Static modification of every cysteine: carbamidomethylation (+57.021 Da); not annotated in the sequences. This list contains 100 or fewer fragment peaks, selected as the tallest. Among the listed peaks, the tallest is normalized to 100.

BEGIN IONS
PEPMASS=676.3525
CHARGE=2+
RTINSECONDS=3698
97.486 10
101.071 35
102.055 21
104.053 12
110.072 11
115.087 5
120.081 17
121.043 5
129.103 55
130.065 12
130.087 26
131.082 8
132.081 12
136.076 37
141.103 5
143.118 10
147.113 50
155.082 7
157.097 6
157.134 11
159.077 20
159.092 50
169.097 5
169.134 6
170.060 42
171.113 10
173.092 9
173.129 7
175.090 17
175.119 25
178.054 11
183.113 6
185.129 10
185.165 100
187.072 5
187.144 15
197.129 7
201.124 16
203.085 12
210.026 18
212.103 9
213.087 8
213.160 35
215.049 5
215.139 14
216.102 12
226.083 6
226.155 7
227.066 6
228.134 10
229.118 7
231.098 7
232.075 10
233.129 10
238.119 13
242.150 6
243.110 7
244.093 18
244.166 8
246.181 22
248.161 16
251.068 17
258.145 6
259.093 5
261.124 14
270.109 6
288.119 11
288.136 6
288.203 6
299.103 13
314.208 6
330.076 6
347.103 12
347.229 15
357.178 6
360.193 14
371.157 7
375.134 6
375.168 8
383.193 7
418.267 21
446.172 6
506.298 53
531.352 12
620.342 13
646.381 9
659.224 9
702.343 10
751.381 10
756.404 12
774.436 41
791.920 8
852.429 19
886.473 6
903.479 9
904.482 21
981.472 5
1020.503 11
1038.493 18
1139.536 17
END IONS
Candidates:
1) VLTGETMNPYVK, 0.99
Mods: none
Theoretical neutral mass: 1350.6853 Da
Matched intensity: 37%
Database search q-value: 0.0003
Neutral mass: 1350.690 Da
Residues whose order the peaks leave open: V1-L2, P9-Y10
Identified fragments: {"185.165": "a2+", "129.103": "y1-H2O+", "506.298": "y4+", "147.113": "y1+", "136.076": "Y immonium", "213.160": "b2+", "130.087": "y1-NH3+", "246.181": "y2+", "102.055": "E immonium", "852.429": "y7+", "1038.493": "y9+", "1139.536": "y10+", "360.193": "int(PYV)", "620.342": "y5+", "104.053": "M immonium", "288.119": "int(TGE)", "751.381": "y6+", "375.168": "int(NPY)", "270.109": "int(TGE-H2O)", "314.208": "b3+", "981.472": "y8+"}

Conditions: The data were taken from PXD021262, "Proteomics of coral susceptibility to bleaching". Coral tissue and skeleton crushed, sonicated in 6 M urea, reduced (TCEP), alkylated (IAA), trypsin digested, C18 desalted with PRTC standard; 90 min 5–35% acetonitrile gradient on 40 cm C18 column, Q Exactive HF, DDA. Digestion: trypsin. Fragmentation: HCD.